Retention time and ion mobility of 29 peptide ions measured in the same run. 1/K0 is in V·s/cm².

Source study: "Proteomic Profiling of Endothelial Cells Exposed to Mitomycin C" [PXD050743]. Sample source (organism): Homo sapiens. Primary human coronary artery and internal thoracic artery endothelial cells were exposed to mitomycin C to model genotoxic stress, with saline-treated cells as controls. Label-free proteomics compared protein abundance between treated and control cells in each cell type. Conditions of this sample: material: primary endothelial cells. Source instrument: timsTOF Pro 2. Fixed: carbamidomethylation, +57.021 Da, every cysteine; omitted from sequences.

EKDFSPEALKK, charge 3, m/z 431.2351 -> 1/K0 0.763, RT 12.5 min
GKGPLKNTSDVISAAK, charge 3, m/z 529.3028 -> 1/K0 0.804, RT 14.0 min
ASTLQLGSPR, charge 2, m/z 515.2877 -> 1/K0 0.840, RT 17.3 min
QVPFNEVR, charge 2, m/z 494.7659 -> 1/K0 0.847, RT 19.4 min
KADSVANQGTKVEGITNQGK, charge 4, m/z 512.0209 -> 1/K0 0.820, RT 11.3 min
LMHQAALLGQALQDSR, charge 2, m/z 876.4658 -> 1/K0 1.103, RT 34.2 min
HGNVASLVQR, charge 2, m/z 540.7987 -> 1/K0 0.876, RT 12.8 min
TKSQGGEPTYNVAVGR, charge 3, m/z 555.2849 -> 1/K0 0.806, RT 13.8 min
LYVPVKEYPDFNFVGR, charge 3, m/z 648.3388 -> 1/K0 0.864, RT 49.4 min
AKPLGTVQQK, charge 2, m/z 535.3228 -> 1/K0 0.864, RT 7.3 min
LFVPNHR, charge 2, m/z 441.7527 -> 1/K0 0.815, RT 13.0 min
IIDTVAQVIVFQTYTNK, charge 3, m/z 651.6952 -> 1/K0 0.928, RT 55.4 min
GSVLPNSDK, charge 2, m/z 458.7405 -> 1/K0 0.795, RT 10.6 min
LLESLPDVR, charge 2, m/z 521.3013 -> 1/K0 0.876, RT 32.8 min
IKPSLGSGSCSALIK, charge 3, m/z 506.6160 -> 1/K0 0.772, RT 23.0 min
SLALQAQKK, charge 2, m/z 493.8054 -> 1/K0 0.859, RT 9.2 min
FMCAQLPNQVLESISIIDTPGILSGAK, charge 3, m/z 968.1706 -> 1/K0 1.158, RT 62.8 min
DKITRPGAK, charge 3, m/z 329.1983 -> 1/K0 0.694, RT 5.9 min
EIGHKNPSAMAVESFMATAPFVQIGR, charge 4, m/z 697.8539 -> 1/K0 0.892, RT 55.8 min
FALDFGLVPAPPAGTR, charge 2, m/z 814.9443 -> 1/K0 1.068, RT 57.6 min
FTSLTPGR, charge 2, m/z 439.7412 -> 1/K0 0.800, RT 16.0 min
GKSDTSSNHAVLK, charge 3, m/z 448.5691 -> 1/K0 0.746, RT 6.1 min
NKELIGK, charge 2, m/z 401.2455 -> 1/K0 0.751, RT 7.4 min
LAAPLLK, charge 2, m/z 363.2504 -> 1/K0 0.742, RT 26.2 min
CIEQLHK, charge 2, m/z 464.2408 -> 1/K0 0.840, RT 8.1 min
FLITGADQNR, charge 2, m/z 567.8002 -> 1/K0 0.889, RT 22.7 min
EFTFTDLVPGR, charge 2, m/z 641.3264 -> 1/K0 0.920, RT 51.5 min
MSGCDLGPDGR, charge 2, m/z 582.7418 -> 1/K0 0.901, RT 11.5 min
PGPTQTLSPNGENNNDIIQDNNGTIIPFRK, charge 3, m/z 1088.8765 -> 1/K0 1.065, RT 42.1 min